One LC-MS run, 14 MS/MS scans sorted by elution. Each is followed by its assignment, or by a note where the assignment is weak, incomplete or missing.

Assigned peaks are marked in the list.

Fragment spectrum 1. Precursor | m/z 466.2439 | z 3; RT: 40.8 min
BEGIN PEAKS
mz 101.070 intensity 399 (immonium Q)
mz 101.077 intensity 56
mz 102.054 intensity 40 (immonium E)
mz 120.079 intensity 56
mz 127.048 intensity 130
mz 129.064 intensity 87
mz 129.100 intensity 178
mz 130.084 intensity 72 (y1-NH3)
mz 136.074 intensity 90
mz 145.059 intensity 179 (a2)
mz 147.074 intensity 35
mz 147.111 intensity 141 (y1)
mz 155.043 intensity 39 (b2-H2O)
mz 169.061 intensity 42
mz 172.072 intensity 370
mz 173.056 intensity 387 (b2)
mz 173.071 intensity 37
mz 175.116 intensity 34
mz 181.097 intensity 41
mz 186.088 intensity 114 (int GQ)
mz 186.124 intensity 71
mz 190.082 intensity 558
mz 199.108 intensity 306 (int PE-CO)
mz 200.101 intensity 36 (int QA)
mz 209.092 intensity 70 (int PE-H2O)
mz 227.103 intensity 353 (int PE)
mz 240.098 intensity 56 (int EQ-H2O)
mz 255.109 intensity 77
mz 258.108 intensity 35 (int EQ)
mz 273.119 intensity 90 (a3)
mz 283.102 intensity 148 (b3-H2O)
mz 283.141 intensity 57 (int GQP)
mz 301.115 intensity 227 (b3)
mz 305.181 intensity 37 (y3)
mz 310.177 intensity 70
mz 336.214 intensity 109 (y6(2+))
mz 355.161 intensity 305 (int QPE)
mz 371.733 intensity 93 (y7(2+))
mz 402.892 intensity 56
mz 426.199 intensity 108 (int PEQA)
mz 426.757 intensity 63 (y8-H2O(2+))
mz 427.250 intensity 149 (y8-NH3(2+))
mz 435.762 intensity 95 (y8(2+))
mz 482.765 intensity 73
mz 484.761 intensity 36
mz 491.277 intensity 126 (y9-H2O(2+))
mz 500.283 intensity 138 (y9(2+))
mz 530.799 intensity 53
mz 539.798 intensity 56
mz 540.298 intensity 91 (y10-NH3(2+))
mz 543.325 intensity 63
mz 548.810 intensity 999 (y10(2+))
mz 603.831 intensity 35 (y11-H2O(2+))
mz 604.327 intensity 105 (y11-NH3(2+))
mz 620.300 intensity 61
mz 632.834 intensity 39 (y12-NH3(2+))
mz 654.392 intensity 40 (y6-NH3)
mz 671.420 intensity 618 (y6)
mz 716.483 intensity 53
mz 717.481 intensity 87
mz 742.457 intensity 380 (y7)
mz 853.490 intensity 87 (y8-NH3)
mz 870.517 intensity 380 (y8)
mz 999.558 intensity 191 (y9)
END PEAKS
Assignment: N(deam)GQPEQAPLRGTK (confidence 95%)
PTMs: deamidation on N1
Intensity explained: 74%
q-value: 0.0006
Residues whose order the peaks leave open: N1-G2, P8-R10, G11-T12

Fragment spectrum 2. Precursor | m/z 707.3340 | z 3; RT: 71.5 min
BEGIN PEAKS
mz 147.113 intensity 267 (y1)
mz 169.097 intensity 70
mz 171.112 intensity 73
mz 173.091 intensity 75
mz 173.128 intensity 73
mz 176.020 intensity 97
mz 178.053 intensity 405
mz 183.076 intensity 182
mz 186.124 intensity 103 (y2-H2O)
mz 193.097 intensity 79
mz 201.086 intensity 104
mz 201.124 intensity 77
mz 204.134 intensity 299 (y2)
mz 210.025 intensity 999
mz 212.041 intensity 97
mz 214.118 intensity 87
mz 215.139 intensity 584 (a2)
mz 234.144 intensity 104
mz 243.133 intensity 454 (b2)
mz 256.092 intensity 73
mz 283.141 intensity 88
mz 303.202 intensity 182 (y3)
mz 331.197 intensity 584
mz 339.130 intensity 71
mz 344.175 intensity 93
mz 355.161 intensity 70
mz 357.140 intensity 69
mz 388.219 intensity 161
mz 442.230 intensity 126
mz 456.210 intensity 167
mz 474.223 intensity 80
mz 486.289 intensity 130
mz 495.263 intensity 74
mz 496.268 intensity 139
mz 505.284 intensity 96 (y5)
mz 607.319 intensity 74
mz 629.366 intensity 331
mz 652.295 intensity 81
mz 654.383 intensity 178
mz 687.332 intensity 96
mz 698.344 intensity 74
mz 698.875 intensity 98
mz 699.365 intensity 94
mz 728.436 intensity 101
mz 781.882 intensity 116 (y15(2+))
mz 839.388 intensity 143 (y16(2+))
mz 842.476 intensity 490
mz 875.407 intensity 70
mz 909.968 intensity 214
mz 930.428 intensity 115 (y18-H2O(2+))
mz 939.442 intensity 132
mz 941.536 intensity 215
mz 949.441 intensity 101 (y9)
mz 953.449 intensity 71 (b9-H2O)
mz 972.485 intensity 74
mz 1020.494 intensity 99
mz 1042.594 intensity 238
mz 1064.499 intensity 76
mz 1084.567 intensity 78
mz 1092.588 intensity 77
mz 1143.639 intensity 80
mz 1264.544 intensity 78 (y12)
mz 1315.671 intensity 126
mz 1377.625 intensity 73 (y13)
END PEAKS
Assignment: LEEAN(deam)GKLDEANDNTAMVGK (confidence 90%)
PTMs: deamidation on N5
Intensity explained: 26%
Residues whose order the peaks leave open: L1-E2, E3-A4, G6-K7, D9-A11, N12-T15, A16-M17

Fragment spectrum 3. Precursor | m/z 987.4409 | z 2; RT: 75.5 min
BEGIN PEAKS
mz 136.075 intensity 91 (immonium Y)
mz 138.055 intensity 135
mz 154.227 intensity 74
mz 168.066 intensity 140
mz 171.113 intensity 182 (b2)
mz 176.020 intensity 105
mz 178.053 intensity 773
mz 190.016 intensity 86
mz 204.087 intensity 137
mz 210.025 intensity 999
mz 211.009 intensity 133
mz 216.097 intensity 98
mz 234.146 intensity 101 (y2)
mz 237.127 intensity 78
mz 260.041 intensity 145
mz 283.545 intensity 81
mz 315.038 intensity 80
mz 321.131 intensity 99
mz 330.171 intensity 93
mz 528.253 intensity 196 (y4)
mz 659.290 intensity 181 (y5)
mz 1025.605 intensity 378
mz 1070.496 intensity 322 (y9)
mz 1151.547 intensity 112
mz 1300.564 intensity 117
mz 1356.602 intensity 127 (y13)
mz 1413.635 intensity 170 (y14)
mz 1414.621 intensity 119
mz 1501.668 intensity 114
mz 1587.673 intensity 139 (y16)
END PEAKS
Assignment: VASQSSGGGGDPSQVMMYSK selected as M+1 (confidence 90%)
PTMs: none
Intensity explained: 27%
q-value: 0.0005
Residues whose order the peaks leave open: V1-A2, S3-Q4, G8-D11, P12-V15, M17-Y18, S19-K20

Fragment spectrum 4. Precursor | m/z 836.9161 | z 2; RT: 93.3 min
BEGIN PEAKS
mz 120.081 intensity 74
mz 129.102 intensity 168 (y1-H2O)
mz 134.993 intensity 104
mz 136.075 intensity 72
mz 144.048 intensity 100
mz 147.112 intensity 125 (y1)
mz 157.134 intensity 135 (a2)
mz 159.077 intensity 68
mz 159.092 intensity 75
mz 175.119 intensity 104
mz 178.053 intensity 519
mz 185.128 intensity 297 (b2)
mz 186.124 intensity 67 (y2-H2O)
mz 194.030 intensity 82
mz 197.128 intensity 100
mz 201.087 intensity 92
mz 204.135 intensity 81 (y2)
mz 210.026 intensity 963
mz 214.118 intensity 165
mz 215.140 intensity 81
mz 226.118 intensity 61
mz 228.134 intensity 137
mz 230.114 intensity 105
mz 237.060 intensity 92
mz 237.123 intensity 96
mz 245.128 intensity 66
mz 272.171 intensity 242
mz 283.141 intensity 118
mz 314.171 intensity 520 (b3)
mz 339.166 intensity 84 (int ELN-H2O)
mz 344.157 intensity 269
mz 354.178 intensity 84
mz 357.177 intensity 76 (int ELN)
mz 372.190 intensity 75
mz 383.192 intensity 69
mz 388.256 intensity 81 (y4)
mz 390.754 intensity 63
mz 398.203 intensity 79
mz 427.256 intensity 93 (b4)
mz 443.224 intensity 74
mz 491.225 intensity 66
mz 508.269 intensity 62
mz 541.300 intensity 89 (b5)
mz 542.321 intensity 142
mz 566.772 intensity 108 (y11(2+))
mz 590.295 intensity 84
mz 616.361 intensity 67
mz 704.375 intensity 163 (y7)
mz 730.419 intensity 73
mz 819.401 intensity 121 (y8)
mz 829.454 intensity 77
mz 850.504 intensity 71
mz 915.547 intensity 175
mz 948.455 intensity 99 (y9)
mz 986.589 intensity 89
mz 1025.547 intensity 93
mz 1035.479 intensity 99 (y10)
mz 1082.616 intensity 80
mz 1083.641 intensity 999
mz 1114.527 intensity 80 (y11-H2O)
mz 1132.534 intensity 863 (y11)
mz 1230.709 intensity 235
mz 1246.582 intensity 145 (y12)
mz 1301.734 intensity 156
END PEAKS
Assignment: LAELNPSEN(deam)NAMALGK (confidence 95%)
PTMs: deamidation on N9
Intensity explained: 34%
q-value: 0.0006
Residues whose order the peaks leave open: L1-A2, N10-M12, A13-L14

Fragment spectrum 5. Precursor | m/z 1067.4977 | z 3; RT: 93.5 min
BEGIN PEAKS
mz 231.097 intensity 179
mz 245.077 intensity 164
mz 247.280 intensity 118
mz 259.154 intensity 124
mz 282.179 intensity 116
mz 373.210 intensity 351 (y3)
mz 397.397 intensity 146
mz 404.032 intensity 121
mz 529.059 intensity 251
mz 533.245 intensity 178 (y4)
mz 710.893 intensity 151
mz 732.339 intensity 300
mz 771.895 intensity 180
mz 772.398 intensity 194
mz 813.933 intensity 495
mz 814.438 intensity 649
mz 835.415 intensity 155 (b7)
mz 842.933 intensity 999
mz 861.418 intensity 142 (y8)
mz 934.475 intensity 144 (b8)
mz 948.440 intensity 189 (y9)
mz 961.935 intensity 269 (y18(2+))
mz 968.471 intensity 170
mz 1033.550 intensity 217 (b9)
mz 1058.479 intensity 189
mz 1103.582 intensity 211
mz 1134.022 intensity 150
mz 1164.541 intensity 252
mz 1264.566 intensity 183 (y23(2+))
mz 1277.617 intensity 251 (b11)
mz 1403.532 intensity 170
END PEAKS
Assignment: AITEEKYVVDEPSKDETTSESGSALC(cam)PEK selected as M+1 (confidence 90%)
PTMs: carbamidomethylation on C26
Intensity explained: 28%
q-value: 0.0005
Residues whose order the peaks leave open: A1-K6, D10-E11, P12-E20, G22-L25, P27-K29

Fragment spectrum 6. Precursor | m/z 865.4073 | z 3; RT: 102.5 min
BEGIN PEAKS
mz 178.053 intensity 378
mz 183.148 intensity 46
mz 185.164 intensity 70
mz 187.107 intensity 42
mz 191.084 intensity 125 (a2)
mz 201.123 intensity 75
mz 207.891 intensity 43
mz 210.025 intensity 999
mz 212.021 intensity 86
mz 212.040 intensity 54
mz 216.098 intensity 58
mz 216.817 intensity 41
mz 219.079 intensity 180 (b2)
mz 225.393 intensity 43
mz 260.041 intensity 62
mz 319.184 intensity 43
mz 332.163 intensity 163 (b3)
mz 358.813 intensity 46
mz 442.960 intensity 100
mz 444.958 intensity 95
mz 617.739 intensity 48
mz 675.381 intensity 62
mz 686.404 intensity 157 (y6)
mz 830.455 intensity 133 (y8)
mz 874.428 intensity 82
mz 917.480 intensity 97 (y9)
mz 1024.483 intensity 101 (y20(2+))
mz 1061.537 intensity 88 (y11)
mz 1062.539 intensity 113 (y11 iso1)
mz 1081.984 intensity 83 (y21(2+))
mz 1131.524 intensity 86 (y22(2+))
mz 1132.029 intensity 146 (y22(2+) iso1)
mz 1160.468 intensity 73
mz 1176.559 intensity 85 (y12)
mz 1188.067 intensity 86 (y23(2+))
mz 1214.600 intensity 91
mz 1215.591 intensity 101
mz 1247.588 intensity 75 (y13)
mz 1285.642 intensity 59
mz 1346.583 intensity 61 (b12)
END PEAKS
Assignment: SMLVDSNQRDAEADGSSGSPMALVR selected as M+1 (confidence 90%)
PTMs: none
Intensity explained: 39%
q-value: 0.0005
Residues whose order the peaks leave open: S1-M2, S6-E12, G15-S16, G18-S19, P20-R25

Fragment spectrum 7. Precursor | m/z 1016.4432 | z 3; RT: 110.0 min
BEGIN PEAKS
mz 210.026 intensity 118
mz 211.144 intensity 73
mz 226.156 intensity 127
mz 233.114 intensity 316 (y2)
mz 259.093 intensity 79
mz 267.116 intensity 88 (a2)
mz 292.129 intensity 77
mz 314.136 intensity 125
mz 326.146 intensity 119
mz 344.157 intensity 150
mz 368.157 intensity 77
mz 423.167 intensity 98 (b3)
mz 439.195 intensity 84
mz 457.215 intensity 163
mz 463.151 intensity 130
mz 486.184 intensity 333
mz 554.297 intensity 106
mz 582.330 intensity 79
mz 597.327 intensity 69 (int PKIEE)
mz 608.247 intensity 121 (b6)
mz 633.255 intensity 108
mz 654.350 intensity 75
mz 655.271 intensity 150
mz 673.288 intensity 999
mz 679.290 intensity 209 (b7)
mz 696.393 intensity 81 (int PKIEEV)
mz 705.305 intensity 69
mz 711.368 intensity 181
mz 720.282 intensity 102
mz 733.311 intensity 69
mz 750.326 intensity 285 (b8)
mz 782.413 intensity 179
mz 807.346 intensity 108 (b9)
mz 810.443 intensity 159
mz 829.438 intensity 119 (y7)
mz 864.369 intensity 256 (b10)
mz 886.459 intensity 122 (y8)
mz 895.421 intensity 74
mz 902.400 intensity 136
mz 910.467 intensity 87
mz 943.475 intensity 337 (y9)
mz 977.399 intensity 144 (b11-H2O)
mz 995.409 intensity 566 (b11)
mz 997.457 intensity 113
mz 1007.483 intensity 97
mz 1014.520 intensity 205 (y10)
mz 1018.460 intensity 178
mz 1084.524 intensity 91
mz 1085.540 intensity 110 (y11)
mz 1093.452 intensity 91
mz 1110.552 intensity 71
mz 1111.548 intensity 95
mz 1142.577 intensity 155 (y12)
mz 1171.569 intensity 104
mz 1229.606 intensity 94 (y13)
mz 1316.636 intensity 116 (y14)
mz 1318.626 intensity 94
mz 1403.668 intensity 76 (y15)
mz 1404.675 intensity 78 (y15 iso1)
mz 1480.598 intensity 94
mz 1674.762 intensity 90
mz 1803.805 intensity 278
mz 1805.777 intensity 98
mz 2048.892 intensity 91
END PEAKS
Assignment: MYQGGAAAGGMP(ox)TDGDFSSSGAAGGPKIEEVD selected as M+1 (confidence 55%); MYQGGAAAGGM(ox)PTDGDFSSSGAAGGPKIEEVD selected as M+1 (confidence 45%)

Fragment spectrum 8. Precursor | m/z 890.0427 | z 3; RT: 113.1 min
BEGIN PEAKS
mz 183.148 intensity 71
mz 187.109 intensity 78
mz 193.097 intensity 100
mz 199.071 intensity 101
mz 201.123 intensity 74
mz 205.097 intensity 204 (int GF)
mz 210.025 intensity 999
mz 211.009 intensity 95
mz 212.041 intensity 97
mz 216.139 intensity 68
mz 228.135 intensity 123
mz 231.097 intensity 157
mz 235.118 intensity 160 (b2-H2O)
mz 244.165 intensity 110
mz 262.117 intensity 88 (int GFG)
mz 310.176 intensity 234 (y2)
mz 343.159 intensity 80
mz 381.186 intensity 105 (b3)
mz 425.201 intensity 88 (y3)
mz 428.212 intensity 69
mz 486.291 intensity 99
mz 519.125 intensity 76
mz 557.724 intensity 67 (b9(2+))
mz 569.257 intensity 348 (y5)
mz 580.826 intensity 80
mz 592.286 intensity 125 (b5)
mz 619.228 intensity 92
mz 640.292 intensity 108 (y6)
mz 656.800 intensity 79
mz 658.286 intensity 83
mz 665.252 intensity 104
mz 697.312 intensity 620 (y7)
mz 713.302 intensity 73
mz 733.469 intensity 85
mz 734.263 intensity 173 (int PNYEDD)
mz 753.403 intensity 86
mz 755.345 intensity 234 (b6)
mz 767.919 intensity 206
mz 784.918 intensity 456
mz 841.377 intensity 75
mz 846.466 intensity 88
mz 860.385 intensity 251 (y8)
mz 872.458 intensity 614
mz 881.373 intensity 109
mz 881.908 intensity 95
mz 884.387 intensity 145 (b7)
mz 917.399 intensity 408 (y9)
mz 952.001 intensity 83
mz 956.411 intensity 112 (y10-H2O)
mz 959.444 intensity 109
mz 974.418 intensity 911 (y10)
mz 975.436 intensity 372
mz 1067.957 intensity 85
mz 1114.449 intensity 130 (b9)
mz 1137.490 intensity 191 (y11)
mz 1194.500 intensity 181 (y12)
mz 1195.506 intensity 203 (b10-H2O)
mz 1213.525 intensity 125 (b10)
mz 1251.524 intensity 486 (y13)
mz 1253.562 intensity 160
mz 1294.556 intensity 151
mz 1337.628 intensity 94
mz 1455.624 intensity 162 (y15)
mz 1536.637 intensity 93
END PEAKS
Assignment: VH(ox)QPNYEDDVGFGGYGGYGAGSDYK (confidence 70%)

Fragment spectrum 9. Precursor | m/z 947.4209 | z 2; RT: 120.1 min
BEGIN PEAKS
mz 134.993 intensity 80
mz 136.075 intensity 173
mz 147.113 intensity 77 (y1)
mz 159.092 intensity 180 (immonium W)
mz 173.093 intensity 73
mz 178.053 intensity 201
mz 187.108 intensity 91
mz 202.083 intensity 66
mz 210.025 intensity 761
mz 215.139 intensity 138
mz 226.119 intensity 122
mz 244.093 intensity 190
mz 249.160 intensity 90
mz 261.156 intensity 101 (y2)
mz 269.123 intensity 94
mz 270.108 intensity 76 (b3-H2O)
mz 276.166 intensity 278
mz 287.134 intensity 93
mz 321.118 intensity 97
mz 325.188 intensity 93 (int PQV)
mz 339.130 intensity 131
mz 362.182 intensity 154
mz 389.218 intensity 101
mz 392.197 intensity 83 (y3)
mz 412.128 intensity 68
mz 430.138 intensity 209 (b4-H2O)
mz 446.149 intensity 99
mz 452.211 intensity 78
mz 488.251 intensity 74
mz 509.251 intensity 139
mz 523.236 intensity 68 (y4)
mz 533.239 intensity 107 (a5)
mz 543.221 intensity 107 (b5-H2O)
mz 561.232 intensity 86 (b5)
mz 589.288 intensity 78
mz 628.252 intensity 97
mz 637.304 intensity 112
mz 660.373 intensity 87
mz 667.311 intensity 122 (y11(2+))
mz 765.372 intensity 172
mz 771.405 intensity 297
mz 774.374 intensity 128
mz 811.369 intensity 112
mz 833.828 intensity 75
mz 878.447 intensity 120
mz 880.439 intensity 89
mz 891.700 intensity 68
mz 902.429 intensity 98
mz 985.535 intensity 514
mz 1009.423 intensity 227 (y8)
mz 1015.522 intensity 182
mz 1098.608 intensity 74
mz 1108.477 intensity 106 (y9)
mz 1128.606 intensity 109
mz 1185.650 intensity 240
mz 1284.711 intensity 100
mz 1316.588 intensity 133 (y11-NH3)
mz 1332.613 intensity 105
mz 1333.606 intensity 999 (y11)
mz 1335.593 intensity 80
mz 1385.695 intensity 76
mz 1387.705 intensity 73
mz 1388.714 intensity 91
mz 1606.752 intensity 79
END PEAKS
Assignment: EGTC(cam)LPQVGQWN(deam)MMNK (confidence 80%); EGTC(cam)LPQVGQ(deam)WNMMNK (confidence 10%)

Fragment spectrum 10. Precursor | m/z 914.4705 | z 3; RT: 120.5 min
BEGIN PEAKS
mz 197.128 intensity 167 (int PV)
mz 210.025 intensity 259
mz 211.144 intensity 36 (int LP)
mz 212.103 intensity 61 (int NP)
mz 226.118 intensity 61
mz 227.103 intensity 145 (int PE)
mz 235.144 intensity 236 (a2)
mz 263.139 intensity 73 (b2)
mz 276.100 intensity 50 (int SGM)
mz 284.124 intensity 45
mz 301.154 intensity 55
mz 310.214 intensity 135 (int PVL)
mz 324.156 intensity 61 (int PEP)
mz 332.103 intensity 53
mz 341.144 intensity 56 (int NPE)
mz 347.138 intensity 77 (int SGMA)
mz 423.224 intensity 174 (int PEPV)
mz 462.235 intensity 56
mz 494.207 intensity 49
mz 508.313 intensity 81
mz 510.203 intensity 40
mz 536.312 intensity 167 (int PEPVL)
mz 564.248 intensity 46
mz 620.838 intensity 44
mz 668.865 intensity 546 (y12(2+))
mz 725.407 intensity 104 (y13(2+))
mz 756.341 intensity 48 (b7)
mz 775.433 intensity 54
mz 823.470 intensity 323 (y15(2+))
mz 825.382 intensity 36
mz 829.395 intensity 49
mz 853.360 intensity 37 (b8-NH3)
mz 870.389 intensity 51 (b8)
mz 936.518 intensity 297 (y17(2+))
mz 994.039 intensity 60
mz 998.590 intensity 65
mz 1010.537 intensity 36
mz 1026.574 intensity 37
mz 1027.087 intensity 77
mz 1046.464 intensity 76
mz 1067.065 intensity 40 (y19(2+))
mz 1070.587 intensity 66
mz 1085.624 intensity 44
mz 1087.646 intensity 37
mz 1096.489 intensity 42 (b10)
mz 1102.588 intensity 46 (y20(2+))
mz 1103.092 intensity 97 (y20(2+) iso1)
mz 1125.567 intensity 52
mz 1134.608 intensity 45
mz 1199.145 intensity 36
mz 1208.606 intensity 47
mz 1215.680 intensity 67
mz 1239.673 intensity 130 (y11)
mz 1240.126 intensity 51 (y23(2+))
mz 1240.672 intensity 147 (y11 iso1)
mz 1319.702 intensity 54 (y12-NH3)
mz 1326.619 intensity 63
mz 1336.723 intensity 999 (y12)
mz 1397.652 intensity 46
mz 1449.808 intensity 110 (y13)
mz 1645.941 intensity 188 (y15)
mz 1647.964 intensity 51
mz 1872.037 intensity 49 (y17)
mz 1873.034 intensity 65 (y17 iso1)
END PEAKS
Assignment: YVSGMAFNPEPVLPPVSARPEQVEK (confidence 90%)
PTMs: none
Intensity explained: 73%
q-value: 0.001
Cleavage: one end was not made by the enzyme
Residues whose order the peaks leave open: Y1-V2, S3-M5, P9-E10, P11-V12, P15-K25

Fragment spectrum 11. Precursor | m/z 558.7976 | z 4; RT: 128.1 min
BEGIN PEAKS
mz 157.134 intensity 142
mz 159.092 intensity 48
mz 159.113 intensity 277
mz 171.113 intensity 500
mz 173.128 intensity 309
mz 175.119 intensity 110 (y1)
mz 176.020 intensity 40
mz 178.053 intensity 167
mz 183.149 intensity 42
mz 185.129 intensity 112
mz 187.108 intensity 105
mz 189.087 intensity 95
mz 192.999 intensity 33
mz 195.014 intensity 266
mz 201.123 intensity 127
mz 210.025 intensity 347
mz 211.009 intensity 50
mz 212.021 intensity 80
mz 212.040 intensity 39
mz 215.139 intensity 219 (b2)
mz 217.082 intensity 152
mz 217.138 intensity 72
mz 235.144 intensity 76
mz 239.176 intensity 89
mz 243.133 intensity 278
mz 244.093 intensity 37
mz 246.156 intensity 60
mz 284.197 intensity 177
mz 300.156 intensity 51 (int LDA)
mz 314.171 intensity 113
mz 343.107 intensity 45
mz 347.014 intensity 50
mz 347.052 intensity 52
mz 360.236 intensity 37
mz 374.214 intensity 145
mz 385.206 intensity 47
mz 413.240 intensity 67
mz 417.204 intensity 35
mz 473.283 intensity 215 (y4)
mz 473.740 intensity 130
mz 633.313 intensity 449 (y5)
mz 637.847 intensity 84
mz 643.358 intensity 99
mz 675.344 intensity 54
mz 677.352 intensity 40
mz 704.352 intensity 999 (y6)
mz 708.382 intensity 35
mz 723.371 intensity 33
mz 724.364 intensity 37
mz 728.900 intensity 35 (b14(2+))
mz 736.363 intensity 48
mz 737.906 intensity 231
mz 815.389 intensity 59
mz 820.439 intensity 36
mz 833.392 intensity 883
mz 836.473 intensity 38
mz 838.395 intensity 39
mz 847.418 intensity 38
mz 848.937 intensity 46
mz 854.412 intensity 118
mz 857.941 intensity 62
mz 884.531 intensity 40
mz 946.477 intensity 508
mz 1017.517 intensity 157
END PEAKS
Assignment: ITASVRQTRGLDASAAC(cam)GQLR selected as M+1 (confidence 90%)
PTMs: carbamidomethylation on C17
Intensity explained: 23%
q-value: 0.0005
Source protein: Radical SAM superfamily protein (At2g39670, F4IVY6)
Species: Arabidopsis thaliana
Residues whose order the peaks leave open: I1-T2, A3-S14, G18-L20

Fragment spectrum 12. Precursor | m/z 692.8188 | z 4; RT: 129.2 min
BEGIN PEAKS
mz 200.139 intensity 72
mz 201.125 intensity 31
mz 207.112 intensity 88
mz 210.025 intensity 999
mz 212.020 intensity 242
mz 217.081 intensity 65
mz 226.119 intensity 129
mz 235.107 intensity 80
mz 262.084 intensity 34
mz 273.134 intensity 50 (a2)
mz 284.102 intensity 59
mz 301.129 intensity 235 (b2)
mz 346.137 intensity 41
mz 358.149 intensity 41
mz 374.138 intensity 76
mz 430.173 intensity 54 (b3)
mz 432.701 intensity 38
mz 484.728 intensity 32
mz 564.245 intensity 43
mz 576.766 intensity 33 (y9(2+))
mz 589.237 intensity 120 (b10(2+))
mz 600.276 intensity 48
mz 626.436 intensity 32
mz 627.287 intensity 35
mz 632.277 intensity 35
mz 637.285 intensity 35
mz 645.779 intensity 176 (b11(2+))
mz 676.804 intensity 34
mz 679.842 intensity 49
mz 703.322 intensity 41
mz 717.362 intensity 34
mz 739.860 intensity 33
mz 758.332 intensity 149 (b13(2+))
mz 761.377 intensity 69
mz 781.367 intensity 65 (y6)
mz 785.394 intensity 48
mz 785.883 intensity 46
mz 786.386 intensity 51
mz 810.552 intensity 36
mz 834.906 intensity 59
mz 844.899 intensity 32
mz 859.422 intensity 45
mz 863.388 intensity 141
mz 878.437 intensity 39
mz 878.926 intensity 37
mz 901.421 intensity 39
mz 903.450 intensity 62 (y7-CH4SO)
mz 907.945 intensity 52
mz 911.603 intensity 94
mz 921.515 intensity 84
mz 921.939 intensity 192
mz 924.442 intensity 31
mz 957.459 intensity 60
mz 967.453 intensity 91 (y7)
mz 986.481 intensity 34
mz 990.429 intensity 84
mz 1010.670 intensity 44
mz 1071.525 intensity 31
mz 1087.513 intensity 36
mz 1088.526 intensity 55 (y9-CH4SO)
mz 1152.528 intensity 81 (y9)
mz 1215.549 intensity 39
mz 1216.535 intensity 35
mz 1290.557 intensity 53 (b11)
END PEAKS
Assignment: YHESGREGTC(cam)LPQVGQWNMM(ox)NKK selected as M+2 (confidence 50%); YHESGREGTC(cam)LPQVGQWNM(ox)MNKK selected as M+2 (confidence 40%)

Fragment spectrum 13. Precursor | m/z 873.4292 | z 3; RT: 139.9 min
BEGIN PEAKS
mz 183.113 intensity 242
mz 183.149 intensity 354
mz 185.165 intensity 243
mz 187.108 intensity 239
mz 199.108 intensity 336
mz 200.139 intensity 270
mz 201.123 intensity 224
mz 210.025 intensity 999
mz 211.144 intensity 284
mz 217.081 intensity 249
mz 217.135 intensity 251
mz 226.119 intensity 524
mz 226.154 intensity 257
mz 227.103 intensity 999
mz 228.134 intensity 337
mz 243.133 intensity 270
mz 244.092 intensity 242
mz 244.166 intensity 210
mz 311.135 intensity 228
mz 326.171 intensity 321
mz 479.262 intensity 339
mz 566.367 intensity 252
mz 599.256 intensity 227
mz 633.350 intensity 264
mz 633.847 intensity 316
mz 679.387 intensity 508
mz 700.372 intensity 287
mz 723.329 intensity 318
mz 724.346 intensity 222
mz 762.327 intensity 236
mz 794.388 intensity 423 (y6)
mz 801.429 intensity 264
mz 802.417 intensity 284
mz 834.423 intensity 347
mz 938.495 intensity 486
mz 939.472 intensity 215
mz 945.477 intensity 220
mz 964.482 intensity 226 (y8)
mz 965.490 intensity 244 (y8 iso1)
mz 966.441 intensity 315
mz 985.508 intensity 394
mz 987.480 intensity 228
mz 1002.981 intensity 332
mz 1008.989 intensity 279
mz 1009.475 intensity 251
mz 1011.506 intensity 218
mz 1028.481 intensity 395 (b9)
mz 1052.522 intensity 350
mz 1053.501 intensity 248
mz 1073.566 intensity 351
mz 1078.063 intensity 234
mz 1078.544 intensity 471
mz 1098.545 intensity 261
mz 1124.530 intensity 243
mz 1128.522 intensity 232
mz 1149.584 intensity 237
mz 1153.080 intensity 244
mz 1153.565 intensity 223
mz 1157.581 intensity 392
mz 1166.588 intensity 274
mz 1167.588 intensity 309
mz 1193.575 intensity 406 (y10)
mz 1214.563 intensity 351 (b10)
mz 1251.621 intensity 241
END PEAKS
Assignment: NSAENVHYLWPLNDAVLEEFEK selected as M+1 (confidence 55%)

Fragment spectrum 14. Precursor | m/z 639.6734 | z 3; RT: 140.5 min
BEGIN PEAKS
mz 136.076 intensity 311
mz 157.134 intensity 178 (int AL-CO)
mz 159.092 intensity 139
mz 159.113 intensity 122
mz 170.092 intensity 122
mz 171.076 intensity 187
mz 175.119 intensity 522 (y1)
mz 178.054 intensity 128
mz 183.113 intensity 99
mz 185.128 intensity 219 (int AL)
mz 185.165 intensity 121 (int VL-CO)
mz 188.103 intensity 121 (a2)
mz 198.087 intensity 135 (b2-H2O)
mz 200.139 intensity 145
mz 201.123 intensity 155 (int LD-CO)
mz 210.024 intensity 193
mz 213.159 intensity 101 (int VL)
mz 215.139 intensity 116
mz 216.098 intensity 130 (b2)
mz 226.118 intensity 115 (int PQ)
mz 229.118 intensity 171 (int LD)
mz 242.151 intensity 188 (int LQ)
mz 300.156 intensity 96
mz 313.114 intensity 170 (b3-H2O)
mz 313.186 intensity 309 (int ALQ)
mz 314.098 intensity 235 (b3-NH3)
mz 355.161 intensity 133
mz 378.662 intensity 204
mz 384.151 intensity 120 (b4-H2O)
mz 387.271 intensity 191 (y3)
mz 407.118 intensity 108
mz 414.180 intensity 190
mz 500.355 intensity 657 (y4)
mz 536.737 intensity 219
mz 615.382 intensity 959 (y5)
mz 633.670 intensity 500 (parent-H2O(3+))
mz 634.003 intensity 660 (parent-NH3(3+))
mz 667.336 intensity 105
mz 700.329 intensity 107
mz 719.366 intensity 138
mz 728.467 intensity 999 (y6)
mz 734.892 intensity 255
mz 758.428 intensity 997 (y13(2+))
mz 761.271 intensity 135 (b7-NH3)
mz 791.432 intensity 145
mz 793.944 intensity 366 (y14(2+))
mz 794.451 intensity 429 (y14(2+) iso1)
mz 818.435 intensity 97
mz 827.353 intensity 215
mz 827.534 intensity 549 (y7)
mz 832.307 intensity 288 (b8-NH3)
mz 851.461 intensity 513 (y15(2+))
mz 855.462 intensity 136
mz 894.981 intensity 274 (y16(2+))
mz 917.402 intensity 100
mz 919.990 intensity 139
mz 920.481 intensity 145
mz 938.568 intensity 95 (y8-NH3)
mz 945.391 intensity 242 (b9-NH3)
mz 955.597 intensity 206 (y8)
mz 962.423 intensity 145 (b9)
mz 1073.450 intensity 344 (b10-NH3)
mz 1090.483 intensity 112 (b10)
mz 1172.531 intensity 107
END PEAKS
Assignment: QSDAPQEALQVLDIVLR with a sodium ion in place of a proton (+21.982 Da); the site is not settled (confidence 90%)

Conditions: Derived from Arabidopsis thaliana. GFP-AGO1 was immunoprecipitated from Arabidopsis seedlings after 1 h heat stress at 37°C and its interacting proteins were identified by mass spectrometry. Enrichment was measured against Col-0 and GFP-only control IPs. Sample conditions: material: seedlings, GFP immunoprecipitate. Digest: trypsin. Measured on Q Exactive Plus.